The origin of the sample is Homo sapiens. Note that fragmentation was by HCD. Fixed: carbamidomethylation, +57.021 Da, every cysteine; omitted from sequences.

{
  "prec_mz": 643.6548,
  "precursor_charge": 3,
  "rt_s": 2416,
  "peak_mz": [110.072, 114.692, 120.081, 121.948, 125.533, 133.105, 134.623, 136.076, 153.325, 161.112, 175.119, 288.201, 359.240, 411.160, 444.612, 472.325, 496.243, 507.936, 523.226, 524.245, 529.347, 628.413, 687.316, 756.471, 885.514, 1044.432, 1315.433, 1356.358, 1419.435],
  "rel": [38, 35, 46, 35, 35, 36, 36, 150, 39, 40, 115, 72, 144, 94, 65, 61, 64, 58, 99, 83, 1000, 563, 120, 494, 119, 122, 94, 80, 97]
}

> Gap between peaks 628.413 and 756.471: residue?
Gap 128.058: glutamine (Q), residue mass 128.059.

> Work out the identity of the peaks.
529.347: y5
628.413: y6
756.471: y7
136.076: imm(Y)
359.240: y3
1044.432: b9
687.316: b6
885.514: y8
175.119: y1
411.160: b4
524.245: b5
288.201: y2
472.325: y4
110.072: imm(H)

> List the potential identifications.
- DSAHLYNNEEQVGLAIR, 0.99

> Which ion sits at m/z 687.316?
The signal at m/z 687.316 corresponds to b6, namely the first 6 residues (DSAHLY), charge 1+.

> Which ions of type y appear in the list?
y1, y2, y3, y4, y5, y6, y7 and y8.

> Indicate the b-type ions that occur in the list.
b4, b5, b6 and b9.